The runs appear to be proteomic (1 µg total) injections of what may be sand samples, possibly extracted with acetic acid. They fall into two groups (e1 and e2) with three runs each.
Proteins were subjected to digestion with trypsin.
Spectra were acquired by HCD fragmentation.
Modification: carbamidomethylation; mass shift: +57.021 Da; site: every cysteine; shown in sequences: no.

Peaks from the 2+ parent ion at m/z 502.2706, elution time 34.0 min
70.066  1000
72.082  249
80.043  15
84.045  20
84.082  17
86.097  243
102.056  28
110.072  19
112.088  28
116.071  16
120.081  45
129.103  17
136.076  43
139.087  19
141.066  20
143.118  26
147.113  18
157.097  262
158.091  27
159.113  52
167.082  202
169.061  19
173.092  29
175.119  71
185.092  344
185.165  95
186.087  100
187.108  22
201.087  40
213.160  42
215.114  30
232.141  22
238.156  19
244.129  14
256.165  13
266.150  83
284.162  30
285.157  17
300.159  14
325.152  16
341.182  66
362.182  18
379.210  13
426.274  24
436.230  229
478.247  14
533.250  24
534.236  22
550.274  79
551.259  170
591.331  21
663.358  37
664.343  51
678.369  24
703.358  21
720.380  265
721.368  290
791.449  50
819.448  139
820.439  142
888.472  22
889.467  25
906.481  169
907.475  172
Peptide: PSVGINGFGR (prob. 0.99)
Chemical formula: C44H70N14O13 | Monoisotopic mass: 1002.5247 Da | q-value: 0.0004 | Precursor neutral mass: 1002.527 Da | Order not shown by the fragments: none
Fragment matches: {"175.119": "y1 +R", "232.141": "y2 +G", "379.210": "y3 +F", "436.230": "y4 +G", "550.274": "y5 +N", "663.358": "y6 +I", "720.380": "y7 +G", "819.448": "y8 +V", "906.481": "y9 +S", "185.092": "b2 +PS", "284.162": "b3 +V", "341.182": "b4 +G", "158.091": "y1-NH3", "215.114": "y2-NH3", "362.182": "y3-NH3", "533.250": "y5-NH3", "703.358": "y7-NH3", "888.472": "y9-H2O", "167.082": "b2-H2O", "266.150": "b3-H2O", "157.097": "a2", "256.165": "a3", "159.113": "SV-CO internal", "187.108": "SV internal", "244.129": "SVG internal", "285.157": "GIN internal", "70.066": "imm(P)", "72.082": "imm(V)", "86.097": "imm(L/I)", "112.088": "imm(R-NH3)", "120.081": "imm(F)"}